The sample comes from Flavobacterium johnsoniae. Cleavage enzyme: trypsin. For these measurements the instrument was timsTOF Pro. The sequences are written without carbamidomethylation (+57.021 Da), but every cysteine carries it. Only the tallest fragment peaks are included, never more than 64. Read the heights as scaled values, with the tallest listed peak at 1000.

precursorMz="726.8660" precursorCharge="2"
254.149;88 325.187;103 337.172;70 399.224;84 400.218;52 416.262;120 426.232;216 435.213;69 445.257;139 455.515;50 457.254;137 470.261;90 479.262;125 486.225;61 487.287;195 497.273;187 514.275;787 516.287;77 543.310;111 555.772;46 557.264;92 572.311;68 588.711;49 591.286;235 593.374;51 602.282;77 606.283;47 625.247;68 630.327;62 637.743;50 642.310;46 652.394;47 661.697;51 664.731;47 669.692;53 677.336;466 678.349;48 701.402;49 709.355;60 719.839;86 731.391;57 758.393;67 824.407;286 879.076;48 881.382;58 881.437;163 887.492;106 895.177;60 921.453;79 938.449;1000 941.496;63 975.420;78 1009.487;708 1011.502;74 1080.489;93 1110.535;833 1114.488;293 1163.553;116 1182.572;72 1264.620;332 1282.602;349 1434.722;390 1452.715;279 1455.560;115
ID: GITATAGGFYGPQGR
Certainty: confident
PTMs: none | Measured neutral mass: 1451.717 Da | Residues whose order the peaks leave open: G1-T3, P12-R15
Fragment matches:
ion	m/z
b3-H2O	254.15
b4-H2O	325.19
b5-H2O	426.23
y4	457.25
b6-H2O	497.27
y5	514.28
y11++	555.77
b7	572.31
y12++	591.29
y6	677.34
b9-H2O	758.39
y7	824.41
y8	881.44
b10-H2O	921.45
y9	938.45
y10	1009.49
y11	1110.54
y12-H2O	1163.55
y13-H2O	1264.62